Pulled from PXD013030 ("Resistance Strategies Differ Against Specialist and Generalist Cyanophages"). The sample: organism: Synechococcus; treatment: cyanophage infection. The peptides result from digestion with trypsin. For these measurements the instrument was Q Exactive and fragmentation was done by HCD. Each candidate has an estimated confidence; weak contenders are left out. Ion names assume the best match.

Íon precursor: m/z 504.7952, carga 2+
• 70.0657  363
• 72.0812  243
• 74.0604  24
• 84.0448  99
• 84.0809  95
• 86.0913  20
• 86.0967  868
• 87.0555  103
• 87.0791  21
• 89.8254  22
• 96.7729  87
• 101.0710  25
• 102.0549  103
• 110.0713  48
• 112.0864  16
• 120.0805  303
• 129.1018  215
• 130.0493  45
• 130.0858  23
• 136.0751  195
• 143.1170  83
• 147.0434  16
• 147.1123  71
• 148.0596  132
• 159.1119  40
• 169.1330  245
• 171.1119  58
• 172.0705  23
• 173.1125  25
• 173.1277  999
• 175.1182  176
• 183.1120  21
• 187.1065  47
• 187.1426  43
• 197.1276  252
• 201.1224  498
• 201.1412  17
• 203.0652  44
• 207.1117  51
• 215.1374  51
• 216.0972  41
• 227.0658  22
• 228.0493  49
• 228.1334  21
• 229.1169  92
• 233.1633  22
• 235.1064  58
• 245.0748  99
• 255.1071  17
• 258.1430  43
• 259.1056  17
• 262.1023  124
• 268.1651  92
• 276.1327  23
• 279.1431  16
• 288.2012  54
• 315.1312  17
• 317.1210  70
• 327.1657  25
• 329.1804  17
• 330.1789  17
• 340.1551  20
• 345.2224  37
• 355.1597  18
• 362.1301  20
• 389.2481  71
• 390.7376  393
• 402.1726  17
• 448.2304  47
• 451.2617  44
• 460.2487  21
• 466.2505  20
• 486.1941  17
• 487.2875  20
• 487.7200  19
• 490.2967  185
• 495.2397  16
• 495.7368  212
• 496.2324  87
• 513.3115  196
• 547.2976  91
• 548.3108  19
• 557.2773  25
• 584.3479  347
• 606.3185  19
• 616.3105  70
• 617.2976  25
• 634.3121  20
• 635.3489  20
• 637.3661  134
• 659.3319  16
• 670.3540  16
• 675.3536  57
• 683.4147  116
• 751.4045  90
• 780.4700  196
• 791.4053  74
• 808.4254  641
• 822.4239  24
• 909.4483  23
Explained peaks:
imm. L/I	86.0967
a2	201.1224
y7^2	390.7376
imm. P	70.0657
y5	584.3479
imm. V	72.0812
y7	780.4700
y4	513.3115
y1	175.1182
y6	683.4147
imm. Q-NH3	84.0448
int. PVA	268.1651
b2	229.1169
y2	288.2012
imm. Q	101.0710
imm. R-NH3	112.0864
Match: DLPVAPQLR (very high, 99%)
Monoisotopic mass: 1007.5764 Da
Precursor error: -0.5 ppm
Explained intensity: 37%
Bond coverage: 6 of 8
Order taken from the database: D1-L2, P6-Q7
Probable second peptide in the scan: SLGNFTTIR, 2+, precursor 504.77. Ions: b3 258.1430, y3 389.2481, y4 490.2967, y5 637.3661, y6 751.4045, y7 808.4254